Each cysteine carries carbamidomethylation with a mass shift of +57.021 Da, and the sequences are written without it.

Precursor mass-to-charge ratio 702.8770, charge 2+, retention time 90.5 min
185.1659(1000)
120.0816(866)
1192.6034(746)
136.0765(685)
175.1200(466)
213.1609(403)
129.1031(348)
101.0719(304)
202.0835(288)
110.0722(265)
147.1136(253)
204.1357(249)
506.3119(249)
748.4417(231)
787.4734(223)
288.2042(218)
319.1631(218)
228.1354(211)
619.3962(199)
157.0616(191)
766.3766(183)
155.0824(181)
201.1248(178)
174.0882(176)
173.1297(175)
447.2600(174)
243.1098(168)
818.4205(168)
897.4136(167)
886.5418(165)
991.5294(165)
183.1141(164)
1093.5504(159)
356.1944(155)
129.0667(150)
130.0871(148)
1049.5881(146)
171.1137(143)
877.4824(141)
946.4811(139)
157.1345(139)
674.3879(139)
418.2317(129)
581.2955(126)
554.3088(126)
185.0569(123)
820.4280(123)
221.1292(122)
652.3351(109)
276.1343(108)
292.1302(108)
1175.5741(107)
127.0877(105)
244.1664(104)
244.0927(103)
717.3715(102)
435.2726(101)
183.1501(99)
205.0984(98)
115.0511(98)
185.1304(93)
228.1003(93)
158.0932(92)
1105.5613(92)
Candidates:
1. IVSNNEEIAFLR (confidence 90%)
Modifications: none
Formula: C62H101N17O20
Theoretical neutral mass: 1403.7409 Da
Mass error: -1.0 ppm
Matched intensity: 38%
Bond coverage: 10 of 11
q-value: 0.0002
Taxon: Candida albicans
Neutral mass: 1403.739 Da
Order not shown by the fragments: I1-V2
Peak identities: {"y1": 175.1200, "y2": 288.2042, "y3": 435.2726, "y4": 506.3119, "y5": 619.3962, "y6": 748.4417, "y7": 877.4824, "y8": 991.5294, "y9": 1105.5613, "y10": 1192.6034, "b2": 213.1609, "y1-NH3": 158.0932, "y10-NH3": 1175.5741, "a2": 185.1659, "imm. F": 120.0816}

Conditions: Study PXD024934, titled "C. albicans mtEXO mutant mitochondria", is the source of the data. Source organism: Candida albicans. Experimental condition: material: isolated mitochondria; extract: FASP trypsin digest. enzyme=trypsin. The mass spectrometer used was LTQ Orbitrap Elite, with HCD as the fragmentation method.